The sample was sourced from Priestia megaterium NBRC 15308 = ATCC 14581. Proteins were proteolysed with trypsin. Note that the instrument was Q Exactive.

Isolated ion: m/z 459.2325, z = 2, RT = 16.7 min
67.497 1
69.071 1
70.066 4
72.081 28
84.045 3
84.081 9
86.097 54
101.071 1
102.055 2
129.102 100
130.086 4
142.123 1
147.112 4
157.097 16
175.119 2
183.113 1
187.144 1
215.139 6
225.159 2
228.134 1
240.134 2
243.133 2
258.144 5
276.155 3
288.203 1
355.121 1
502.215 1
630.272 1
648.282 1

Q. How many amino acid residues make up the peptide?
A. Number of residues: 8.

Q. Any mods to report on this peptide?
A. Nope.

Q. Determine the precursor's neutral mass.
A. (m/z − 1.00728) × 2 = 916.450 Da.

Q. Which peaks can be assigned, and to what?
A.
147.11: y1 +K
276.16: y2 +E
648.28: y5 +EQD
157.10: b2 +GV
130.09: y1-17
258.14: y2-18
502.22: y4-17
630.27: y5-18
129.10: a2
215.14: internal LE-28
243.13: internal LE
72.08: imm(V)
84.05: imm(E-18)
84.08: imm(K-17)
86.10: imm(L/I)
101.07: imm(Q)
102.06: imm(E)

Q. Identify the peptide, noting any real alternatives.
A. GVLEQDEK
P(correct): 98%

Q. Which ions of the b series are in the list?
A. b2.